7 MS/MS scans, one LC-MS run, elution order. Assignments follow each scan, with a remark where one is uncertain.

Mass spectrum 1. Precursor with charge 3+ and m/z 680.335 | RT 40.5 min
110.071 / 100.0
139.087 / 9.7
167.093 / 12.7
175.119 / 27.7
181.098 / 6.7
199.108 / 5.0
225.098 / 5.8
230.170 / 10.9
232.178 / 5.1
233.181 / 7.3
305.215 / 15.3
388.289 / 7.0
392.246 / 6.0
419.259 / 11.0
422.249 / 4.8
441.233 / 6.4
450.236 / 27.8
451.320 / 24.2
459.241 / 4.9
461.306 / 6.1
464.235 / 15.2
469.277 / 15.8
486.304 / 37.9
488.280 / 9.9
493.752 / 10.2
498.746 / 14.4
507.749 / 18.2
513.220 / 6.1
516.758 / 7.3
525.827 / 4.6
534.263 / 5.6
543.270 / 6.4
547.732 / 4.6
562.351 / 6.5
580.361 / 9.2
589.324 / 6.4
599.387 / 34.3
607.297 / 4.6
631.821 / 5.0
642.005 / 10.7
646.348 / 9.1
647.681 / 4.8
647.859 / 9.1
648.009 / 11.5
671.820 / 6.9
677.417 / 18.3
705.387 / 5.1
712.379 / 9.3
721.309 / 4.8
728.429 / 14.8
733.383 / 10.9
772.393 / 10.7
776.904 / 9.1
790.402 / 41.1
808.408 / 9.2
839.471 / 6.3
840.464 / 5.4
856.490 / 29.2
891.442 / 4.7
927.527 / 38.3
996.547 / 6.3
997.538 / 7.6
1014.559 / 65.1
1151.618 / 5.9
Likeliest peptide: [+304.2071]-NS[+79.9663]TGSGHSAQELPTIR
Confidence: moderate
Next best: [+304.2071]-NST[+79.9663]GSGHSAQELPTIR [very weak]; [+304.2071]-NSTGS[+79.9663]GHSAQELPTIR [very weak]
Peak annotations (top candidate): Imm-H 110.071, y1 175.119, internal-PT-H2O 181.098, internal-PT 199.108, internal-HS 225.098, cleaved tag 305.215, b1 419.259, internal-ELPT 441.233, b7-H3PO4²⁺ 464.235, y4-NH3 469.277, y4 486.304, b2-H3PO4 488.280, b8-H3PO4²⁺ 507.749, b7²⁺ 513.220, b9-H3PO4²⁺ 543.270, b8-H2O²⁺ 547.732, b3-H3PO4 589.324, y5 599.387, b10-H3PO4²⁺ 607.297, b4-H3PO4 646.348, p-H3PO4³⁺ 647.681, b11-H3PO4²⁺ 671.820, y6 728.429, b5-H3PO4 733.383, b6-H3PO4 790.402, y7-NH3 839.471, y7 856.490, y8 927.527, y9-H2O 996.547, y9-NH3 997.538, y9 1014.559, y10 1151.618

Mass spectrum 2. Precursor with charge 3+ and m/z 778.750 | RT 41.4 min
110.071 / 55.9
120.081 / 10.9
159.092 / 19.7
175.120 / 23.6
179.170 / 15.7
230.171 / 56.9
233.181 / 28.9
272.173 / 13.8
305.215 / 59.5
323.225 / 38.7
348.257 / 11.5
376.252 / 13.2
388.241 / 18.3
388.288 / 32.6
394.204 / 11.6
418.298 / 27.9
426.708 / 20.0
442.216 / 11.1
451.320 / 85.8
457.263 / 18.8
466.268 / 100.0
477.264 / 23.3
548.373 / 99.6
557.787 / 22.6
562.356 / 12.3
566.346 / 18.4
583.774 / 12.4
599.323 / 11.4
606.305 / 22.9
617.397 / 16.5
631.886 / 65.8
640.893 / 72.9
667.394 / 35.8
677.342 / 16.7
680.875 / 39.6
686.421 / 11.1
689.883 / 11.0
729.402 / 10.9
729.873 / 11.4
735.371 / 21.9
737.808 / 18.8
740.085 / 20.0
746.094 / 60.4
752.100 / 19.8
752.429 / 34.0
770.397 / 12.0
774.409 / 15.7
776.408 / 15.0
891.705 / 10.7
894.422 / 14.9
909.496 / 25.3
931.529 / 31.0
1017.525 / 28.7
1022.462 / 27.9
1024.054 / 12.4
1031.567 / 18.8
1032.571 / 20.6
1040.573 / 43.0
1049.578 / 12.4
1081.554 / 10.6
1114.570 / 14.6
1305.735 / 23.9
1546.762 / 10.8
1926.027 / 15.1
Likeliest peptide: [+304.2071]-IGSGRSS[+79.9663]PVTVNQTDK[+304.2071]
Confidence: strong
Next best: [+304.2071]-IGSGRS[+79.9663]SPVTVNQTDK[+304.2071] [very weak]
Peak annotations (top candidate): cleaved tag 305.215, b5²⁺ 388.241, b1 418.298, y1 451.320, b7-H3PO4²⁺ 466.268, b3 562.356, y2 566.346, y3 667.394, p-H3PO4³⁺ 746.094, b12²⁺ 770.397, y5 909.496, b7-H3PO4 931.529, y9 1305.735

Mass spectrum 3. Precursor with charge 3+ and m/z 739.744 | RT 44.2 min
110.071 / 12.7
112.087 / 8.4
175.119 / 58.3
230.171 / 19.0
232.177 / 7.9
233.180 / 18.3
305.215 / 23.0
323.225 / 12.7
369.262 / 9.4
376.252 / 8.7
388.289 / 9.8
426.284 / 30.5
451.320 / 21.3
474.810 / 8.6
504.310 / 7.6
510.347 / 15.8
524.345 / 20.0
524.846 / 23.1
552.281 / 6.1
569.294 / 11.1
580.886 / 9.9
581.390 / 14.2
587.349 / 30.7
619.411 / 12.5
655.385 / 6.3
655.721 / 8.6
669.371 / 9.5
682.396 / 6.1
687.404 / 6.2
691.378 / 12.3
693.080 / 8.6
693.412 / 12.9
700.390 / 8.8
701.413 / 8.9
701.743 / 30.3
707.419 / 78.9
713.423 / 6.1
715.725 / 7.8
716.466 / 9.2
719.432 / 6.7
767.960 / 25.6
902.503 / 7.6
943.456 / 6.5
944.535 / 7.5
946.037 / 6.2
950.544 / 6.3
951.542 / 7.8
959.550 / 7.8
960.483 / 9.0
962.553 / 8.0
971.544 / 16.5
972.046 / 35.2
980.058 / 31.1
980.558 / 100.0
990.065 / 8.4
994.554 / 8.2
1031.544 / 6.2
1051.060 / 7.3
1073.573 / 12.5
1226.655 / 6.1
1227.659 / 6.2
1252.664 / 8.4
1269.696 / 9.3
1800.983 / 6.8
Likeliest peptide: [+304.2071]-K[+304.2071]NPVISQTGS[+79.9663]WRR
Confidence: weak
Next best: [+304.2071]-K[+304.2071]NPVIS[+79.9663]QTGSWRR [very weak]; [+304.2071]-K[+304.2071]NPVISQT[+79.9663]GSWRR [very weak]
Peak annotations (top candidate): Imm-R-NH3 112.087, y1 175.119, cleaved tag 305.215, b1²⁺ 369.262, b2²⁺ 426.284, b3²⁺ 474.810, b4²⁺ 524.345, b4²⁺ isotope 524.846, b5²⁺ 580.886

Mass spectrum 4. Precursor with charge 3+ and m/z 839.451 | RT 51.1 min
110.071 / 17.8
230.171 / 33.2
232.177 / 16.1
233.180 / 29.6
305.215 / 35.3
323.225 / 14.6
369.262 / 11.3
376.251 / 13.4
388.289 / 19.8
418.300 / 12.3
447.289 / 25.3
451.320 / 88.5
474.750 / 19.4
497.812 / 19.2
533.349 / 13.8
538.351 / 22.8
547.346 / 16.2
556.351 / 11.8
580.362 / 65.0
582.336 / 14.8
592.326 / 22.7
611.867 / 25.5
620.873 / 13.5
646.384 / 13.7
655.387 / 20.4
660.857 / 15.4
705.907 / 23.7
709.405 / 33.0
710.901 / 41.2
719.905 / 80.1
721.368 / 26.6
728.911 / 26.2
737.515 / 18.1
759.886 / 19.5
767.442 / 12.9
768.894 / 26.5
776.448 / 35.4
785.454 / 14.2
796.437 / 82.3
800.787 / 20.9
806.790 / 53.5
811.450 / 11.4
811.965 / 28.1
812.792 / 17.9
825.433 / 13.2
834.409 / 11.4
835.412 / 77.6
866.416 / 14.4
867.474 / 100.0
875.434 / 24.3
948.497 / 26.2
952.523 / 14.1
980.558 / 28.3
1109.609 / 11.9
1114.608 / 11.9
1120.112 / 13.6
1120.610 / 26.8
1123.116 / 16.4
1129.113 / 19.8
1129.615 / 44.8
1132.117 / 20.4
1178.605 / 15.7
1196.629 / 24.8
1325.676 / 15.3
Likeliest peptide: [+304.2071]-K[+304.2071]SS[+79.9663]TVESEIASEEK[+304.2071]
Confidence: moderate
Next best: [+304.2071]-K[+304.2071]S[+79.9663]STVESEIASEEK[+304.2071] [very weak]
Peak annotations (top candidate): cleaved tag 305.215, b1²⁺ 369.262, b3-H3PO4²⁺ 447.289, y1 451.320, b4-H3PO4²⁺ 497.812, b5-H3PO4²⁺ 547.346, y2 580.362, b6-H3PO4²⁺ 611.867, b7-H3PO4²⁺ 655.387, b6²⁺ 660.857, y3 709.405, b8-H3PO4²⁺ 719.905, b1 737.515, b8-H2O²⁺ 759.886, b8²⁺ 768.894, b9-H3PO4²⁺ 776.448, y4 796.437, p-H3PO4³⁺ 806.790, b10-H3PO4²⁺ 811.965, b9²⁺ 825.433, y5 867.474, y6 980.558, y7 1109.609, y8 1196.629, y9 1325.676

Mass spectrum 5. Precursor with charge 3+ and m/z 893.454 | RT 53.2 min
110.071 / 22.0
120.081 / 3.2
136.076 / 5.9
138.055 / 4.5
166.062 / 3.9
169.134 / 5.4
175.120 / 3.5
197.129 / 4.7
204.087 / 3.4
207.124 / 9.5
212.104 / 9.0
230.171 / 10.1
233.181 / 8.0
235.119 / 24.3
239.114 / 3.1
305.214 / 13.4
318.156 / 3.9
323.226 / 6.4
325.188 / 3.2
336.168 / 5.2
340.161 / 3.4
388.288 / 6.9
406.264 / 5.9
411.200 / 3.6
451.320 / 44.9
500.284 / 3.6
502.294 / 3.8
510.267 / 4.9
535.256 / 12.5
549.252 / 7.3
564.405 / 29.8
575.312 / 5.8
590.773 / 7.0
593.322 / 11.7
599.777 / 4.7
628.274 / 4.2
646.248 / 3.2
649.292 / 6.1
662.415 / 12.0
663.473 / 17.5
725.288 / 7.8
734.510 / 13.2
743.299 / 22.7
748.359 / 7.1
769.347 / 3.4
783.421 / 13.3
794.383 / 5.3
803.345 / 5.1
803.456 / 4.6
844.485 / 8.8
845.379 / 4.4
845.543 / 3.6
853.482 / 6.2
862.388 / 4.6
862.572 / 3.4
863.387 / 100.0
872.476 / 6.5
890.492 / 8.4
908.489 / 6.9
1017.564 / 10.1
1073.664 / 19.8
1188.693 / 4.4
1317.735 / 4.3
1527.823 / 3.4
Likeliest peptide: [+304.2071]-TY[+79.9663]VDPHTYEDPNQAVLK[+304.2071]
Confidence: very strong
Peak annotations: Imm-H 110.071, Imm-Y 136.076, internal-PH-CO 207.124, internal-PN 212.104, internal-PH 235.119, internal-HT 239.114, cleaved tag 305.214, internal-PHT-H2O 318.156, internal-PHT 336.168, internal-PNQ 340.161, b1 406.264, internal-PNQA 411.200, y1 451.320, internal-PNQAV 510.267, b6²⁺ 549.252, y2 564.405, b7-H2O²⁺ 590.773, b7²⁺ 599.777, internal-PHTYE 628.274, b2 649.292, y3 663.473, y4 734.510, internal-PHTYED 743.299, b3 748.359, b10²⁺ 803.345, b4-H2O 845.379, y5-NH3 845.543, y5 862.572, b4 863.387, y13²⁺ 908.489, y7 1073.664, y8 1188.693, y9 1317.735

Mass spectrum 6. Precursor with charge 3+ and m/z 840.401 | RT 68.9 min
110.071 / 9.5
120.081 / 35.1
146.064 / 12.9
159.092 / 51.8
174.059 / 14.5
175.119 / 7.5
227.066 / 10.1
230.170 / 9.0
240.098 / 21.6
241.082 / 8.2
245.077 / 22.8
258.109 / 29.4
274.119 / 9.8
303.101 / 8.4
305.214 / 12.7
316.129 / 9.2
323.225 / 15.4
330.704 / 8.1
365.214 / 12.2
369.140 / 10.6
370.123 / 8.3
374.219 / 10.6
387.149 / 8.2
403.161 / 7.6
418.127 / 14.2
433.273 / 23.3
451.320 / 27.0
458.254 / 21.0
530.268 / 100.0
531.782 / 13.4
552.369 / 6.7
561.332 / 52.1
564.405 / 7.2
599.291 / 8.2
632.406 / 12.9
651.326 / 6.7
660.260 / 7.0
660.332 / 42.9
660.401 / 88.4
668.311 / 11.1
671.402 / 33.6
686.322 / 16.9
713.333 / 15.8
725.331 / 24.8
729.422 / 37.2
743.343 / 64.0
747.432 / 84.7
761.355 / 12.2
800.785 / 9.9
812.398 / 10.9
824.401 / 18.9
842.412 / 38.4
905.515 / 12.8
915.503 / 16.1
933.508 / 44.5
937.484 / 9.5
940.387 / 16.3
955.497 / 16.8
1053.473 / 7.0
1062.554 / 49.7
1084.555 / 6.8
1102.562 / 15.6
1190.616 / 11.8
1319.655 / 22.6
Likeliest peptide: [+304.2071]-QQVSWEQEFLVGSS[+79.9663]PGGSGR
Confidence: strong
Next best: [+304.2071]-QQVSWEQEFLVGS[+79.9663]SPGGSGR [very weak]
Peak annotations (top candidate): Imm-F 120.081, Imm-W 159.092, y1 175.119, internal-EQ-H2O 240.098, internal-EQ 258.109, internal-SW 274.119, cleaved tag 305.214, internal-WE 316.129, internal-EQE-H2O 369.140, internal-EQE 387.149, internal-SWE 403.161, b1 433.273, y6 530.268, b2 561.332, y7-H3PO4 599.291, a3 632.406, b3 660.401, y8-H3PO4 686.322, b4-H2O 729.422, y9-H3PO4 743.343, b4 747.432, y10-H3PO4 842.412, a5 905.515, b5-H2O 915.503, b5 933.508, y10 940.387, y11-H3PO4 955.497, y11 1053.473, b6 1062.554, y12-H3PO4 1102.562, b7 1190.616, b8 1319.655

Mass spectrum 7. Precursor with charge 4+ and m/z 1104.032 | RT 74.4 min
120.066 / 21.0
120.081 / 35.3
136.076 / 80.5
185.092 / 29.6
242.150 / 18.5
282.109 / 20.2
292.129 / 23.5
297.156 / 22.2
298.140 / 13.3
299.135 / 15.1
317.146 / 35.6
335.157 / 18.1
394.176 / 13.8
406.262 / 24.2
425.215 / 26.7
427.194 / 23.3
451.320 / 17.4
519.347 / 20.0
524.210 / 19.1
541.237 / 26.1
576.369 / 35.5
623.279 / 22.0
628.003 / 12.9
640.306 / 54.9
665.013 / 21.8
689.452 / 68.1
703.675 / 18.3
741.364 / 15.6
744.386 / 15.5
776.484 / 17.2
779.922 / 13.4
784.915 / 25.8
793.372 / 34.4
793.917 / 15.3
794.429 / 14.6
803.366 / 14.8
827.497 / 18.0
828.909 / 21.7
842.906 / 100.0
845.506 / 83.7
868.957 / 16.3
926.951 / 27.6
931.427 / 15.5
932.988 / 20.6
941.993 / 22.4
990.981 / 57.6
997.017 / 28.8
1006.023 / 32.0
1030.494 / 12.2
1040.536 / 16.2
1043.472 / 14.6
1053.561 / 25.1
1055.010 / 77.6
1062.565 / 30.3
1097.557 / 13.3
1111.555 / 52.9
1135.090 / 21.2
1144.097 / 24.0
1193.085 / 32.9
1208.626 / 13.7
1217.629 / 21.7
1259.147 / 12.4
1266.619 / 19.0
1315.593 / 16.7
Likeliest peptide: [+304.2071]-TLGLSS[+79.9663]PC[+57.0215]DNRVPAQQLYFTTPSNQNVYQVDSLQST
Confidence: very strong
Peak annotations: y1 120.066, Imm-F 120.081, Imm-Y 136.076, internal-PS 185.092, internal-QL 242.150, internal-YQ 292.129, internal-PAQ 297.156, internal-PSN 299.135, y3-H2O 317.146, y3 335.157, b1 406.262, internal-PAQQ 425.215, internal-PSNQ 427.194, b2 519.347, internal-PSNQN 541.237, b3 576.369, internal-PSNQNV 640.306, b4 689.452, b11-H3PO4²⁺ 744.386, b5 776.484, b11²⁺ 793.372, b12-H3PO4²⁺ 793.917, b12²⁺ 842.906, b6-H3PO4 845.506, b14²⁺ 926.951, b15-H3PO4²⁺ 941.993, b15²⁺ 990.981, b16-H3PO4²⁺ 1006.023, b7 1040.536, b16²⁺ 1055.010, b17-H3PO4²⁺ 1062.565, b17²⁺ 1111.555, b18-H3PO4²⁺ 1144.097, b18²⁺ 1193.085, b19²⁺ 1266.619, b9 1315.593

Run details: Species sampled: Homo sapiens. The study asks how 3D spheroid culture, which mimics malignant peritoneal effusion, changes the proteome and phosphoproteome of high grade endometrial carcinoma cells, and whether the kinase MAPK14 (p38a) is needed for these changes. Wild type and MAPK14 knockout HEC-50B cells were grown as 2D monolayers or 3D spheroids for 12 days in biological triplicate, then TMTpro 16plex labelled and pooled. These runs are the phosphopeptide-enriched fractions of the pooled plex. Sample details: strain: HEC-50B; material: cells; time: 12 days culture; extract: phosphopeptides (Fe-NTA enrichment); mixed conditions: wild type and MAPK14 knockout, 2D monolayer and 3D spheroid; fraction: 3. Protease: trypsin. The instrument was Orbitrap Exploris 480, and the fragmentation method was HCD.